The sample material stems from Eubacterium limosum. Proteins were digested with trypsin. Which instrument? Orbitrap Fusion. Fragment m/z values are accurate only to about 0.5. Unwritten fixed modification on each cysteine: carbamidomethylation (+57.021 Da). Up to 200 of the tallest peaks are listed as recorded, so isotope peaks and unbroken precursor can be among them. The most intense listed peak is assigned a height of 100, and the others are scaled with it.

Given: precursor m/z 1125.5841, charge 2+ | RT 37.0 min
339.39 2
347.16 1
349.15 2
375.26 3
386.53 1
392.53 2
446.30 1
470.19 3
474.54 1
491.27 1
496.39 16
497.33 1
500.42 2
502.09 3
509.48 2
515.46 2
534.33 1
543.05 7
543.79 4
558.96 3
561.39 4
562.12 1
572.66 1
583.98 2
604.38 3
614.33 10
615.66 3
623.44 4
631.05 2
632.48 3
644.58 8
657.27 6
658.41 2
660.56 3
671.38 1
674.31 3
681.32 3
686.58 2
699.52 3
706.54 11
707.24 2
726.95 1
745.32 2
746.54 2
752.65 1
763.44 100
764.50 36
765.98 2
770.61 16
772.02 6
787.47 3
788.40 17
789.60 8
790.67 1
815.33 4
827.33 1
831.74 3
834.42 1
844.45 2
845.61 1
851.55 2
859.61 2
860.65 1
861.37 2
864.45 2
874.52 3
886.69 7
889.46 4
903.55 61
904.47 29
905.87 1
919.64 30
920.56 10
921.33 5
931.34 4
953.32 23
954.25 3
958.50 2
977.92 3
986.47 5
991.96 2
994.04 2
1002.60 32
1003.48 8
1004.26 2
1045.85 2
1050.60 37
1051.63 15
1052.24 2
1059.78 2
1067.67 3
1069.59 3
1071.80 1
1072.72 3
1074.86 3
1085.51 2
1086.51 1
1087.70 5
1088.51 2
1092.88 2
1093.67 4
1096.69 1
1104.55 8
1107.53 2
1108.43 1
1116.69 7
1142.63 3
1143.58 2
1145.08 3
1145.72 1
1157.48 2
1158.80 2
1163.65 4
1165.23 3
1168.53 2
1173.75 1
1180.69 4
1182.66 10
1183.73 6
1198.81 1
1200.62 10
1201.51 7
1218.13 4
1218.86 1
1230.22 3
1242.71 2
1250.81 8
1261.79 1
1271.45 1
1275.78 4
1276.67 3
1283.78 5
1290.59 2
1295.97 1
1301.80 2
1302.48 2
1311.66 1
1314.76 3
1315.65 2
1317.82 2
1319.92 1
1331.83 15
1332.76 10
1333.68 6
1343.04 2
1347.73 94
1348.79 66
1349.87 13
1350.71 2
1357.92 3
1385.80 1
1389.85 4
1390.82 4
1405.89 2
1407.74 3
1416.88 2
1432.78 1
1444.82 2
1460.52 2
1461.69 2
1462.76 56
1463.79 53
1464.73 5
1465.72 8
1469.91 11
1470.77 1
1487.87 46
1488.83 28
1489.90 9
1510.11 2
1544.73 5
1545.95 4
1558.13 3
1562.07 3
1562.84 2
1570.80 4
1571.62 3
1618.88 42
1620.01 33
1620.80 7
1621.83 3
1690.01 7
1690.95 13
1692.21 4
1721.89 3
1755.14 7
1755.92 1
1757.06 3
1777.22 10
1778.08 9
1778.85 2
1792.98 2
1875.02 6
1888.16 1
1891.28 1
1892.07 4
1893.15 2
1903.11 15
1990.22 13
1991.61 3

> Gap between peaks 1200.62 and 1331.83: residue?
Gap: 131.21 | Match: methionine (M) | Residue mass: 131.04

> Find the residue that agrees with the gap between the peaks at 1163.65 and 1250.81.
The difference is 87.16, which corresponds to serine (S), residue mass 87.03.

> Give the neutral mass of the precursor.
From (m/z − 1.00728) × 2 we get 2249.154 Da.

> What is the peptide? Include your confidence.
FVVGASAGVDPSIMGVGPIFSSR
Confidence in the match: 0.99

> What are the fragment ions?
y3 (349.15), a4 (375.26), y4 (496.39), y4 M+1 (497.33), b6 (561.39), a7 (604.38), b7-H2O (614.33), b7 (632.48), y6 (706.54), y7-NH3 (746.54), y7 (763.44), y7 M+1 (764.50), b9-H2O (770.61), b9 (788.40), b9 M+1 (789.60), b10 (903.55), b10 M+1 (904.47), y9 (919.64), y9 M+1 (920.56), y20++ (953.32), y21++ (1002.60), y10 (1050.60), y10 M+1 (1051.63), b12-H2O (1069.59), b12 (1087.70), b12 M+1 (1088.51), y11 (1163.65), b13-H2O (1182.66), b13-H2O M+1 (1183.73), b13 (1200.62), b13 M+1 (1201.51), y12 (1250.81), b14 (1331.83), b14 M+1 (1332.76), y13 (1347.73), y13 M+1 (1348.79), y14-H2O (1444.82), y14 (1462.76), y14 M+1 (1463.79), b16-H2O (1469.91), b16-H2O M+1 (1470.77), b16 (1487.87), b16 M+1 (1488.83), y16 (1618.88), y16 M+1 (1620.01), y17 (1690.01)

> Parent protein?
Acetyl-CoA acetyltransferase (B2M23_01195, A0AAC9QRC8), residues 276 to 298.

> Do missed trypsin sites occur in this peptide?
Zero missed sites.

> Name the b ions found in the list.
b6, b7, b9, b10, b12, b13, b14 and b16.